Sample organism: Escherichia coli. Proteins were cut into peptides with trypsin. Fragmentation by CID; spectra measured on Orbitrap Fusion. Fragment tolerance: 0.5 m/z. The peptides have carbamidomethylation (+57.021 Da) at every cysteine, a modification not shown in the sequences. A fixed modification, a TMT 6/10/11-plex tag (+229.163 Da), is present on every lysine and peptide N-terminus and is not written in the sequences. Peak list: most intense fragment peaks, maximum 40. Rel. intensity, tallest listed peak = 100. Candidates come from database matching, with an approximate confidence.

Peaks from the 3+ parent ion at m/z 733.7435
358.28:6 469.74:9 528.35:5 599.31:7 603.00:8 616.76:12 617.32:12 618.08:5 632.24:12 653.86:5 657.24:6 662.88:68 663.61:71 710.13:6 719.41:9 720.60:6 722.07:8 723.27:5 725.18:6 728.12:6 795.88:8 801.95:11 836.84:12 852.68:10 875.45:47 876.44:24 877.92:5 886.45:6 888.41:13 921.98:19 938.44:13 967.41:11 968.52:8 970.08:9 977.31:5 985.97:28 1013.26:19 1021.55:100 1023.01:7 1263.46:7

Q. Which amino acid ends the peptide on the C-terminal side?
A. Arginine, i.e. R.

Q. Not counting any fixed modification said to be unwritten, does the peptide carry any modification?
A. No, nothing to report.

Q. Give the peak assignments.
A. 358.28 [b1], 528.35 [b3], 616.76 [b7^2], 653.86 [y9-H2O^2], 662.88 [y9^2], 836.84 [y12^2], 852.68 [b11^2], 875.45 [b6], 876.44 [b6+i], 886.45 [y13^2], 888.41 [b12^2], 921.98 [y14^2], 967.41 [y8], 968.52 [y8+i], 1013.26 [b14^2]

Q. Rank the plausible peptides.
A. QAVTMDKPFLNAYSR
Certainty: 0.99

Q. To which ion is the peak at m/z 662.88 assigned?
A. mz=662.88; ion=y9^2; description=the last 9 residues (KPFLNAYSR), charge 2+